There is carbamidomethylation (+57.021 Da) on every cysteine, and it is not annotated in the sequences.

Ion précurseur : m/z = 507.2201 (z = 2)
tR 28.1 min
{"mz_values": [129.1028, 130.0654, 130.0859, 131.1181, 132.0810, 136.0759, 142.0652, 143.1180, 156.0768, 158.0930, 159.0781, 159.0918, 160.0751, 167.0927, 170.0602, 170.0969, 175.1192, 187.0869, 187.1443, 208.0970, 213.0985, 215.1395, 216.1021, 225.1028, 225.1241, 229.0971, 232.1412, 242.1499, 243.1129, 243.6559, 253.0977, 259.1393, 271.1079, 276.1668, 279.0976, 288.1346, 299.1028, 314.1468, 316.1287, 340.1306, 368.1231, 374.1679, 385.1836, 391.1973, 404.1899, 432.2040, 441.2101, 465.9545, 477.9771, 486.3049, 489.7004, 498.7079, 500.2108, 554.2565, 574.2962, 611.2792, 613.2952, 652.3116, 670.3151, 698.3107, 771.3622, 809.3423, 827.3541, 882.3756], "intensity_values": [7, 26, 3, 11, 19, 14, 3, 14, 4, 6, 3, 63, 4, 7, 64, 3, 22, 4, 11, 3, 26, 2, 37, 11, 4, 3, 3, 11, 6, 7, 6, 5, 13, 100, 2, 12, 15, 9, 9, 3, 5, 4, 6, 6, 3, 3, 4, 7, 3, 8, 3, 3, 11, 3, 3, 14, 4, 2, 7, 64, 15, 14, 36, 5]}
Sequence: WESGYN[Deamidated]TR
Reliability: 99%
Chemical formula: C44H60N12O16
Error: +0.6 ppm
Cleavages seen: 7 of 7
Protein match: Lysozyme C (LYZ, P61626)
Residues: 52-59
Identified fragments: y1 at 175.12; y2 at 276.17; y3 at 391.20; y4 at 554.26; y5 at 611.28; y6 at 698.31; y7 at 827.35; b2 at 316.13; y1-NH3 at 158.09; y2-NH3 at 259.14; y3-NH3 at 374.17; y7-H2O at 809.34; a2 at 288.13; parent-NH3(2+) at 498.71; YN[Deamidated] internal at 279.10; Y immonium at 136.08; W immonium at 159.09

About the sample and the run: In terms of species, the sample is from Homo sapiens. Sample conditions: material: lens fiber cells; extract: urea-insoluble fraction; lens region: cortex. The protease used was trypsin. Fragmentation was carried out by HCD, with Q Exactive as the instrument.